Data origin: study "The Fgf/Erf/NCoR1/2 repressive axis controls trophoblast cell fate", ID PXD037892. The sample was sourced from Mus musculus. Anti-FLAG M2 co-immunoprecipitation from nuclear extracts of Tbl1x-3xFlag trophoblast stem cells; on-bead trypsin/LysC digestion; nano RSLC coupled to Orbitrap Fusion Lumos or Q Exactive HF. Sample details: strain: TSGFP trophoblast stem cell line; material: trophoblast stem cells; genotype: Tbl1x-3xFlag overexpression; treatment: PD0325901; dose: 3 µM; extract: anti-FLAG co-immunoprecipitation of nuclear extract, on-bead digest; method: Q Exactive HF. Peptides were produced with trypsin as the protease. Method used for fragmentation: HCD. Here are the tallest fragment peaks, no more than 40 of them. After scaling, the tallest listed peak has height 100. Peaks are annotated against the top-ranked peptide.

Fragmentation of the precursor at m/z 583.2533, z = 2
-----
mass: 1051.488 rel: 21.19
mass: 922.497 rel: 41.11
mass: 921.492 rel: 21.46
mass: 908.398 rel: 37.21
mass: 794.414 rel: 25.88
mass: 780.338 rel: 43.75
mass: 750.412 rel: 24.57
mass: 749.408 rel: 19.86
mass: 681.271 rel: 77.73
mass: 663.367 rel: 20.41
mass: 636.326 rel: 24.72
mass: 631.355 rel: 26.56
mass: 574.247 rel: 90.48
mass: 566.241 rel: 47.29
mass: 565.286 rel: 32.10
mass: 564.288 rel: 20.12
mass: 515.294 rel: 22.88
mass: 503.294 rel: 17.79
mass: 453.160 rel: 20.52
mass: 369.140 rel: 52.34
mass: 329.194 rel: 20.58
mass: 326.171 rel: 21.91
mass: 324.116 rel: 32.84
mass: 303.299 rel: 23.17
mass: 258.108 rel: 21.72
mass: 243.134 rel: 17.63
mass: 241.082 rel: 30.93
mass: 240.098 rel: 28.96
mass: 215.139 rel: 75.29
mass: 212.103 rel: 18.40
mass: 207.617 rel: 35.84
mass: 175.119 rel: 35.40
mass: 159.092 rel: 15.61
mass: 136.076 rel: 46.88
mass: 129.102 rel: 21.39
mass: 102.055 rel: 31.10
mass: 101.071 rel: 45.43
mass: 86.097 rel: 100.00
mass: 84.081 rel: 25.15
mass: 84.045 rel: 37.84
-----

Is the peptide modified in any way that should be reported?
Yes, the peptide has methylthio (MMTS) blocking on C8.

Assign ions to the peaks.
86.097 immonium L/I, 574.247 prec-H2O++, 681.271 y5, 215.139 int(LE-CO), 369.140 b3-NH3, 566.241 y4, 101.071 a1, 780.338 y6, 84.045 immonium E-H2O, 908.398 y7, 175.119 y1, 324.116 y2, 102.055 immonium E, 241.082 b2-NH3, 240.098 b2-H2O, 258.108 b2, 453.160 y3, 243.134 int(LE)

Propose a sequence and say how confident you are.
- QEQVDLEC(+45.99)R [0.99]

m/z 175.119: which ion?
The peak at m/z 175.119 is assigned to y1, which represents the last residue (R), charge 1+.

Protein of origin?
Nuclear receptor corepressor 1 (Ncor1, Q60974), residues 992 to 1000.